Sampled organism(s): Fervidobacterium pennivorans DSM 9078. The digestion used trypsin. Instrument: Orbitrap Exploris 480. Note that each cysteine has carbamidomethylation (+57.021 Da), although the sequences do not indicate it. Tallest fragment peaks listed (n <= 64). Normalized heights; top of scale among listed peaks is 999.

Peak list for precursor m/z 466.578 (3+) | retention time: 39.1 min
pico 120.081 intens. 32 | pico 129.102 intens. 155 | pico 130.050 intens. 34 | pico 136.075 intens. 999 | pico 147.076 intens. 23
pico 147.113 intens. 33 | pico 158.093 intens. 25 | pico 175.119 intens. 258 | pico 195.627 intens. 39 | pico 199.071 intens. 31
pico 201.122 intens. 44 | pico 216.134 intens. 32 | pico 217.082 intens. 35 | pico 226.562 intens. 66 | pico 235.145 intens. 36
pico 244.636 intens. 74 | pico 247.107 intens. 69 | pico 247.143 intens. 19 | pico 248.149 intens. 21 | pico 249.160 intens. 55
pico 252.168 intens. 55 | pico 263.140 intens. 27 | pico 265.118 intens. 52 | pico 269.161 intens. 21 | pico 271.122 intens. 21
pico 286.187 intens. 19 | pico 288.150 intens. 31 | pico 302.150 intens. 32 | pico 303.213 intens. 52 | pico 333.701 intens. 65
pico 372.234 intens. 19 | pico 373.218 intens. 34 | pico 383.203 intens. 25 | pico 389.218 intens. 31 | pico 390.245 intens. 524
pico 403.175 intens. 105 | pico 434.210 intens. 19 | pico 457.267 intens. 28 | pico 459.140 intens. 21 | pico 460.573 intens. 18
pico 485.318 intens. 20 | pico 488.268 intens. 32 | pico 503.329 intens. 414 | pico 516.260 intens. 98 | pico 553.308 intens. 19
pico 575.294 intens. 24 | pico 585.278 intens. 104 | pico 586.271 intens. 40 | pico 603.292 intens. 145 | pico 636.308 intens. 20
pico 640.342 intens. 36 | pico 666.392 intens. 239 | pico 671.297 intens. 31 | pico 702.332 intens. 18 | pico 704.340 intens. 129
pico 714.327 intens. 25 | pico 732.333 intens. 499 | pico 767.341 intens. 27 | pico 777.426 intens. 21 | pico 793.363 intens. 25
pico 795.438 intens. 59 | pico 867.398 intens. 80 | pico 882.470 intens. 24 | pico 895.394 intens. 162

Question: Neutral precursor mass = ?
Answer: 1396.712 Da = 3 × (m/z − 1.00728).

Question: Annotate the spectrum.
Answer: [(136.075, "imm(Y)"), (158.093, "y1-NH3"), (175.119, "y1"), (195.627, "y3^2+"), (199.071, "int. SE-H2O"), (201.122, "int. IS"), (216.134, "int. SK"), (217.082, "int. SE"), (252.168, "y4^2+"), (271.122, "b2-NH3"), (286.187, "y2-NH3"), (288.150, "b2"), (302.150, "b5^2+"), (303.213, "y2"), (333.701, "y5^2+"), (372.234, "y3-H2O"), (373.218, "y3-NH3"), (389.218, "y6-H2O^2+"), (390.245, "y3"), (403.175, "b3"), (460.573, "prec-H2O^3+"), (485.318, "y4-H2O"), (488.268, "a4"), (503.329, "y4"), (516.260, "b4"), (575.294, "a5"), (585.278, "b5-H2O"), (586.271, "b5-NH3"), (603.292, "b5"), (666.392, "y5"), (704.340, "a6"), (714.327, "b6-H2O"), (732.333, "b6"), (777.426, "y6-H2O"), (795.438, "y6"), (867.398, "a7"), (882.470, "y7"), (895.394, "b7")]

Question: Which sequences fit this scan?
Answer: MRDISEYLSKR [99%]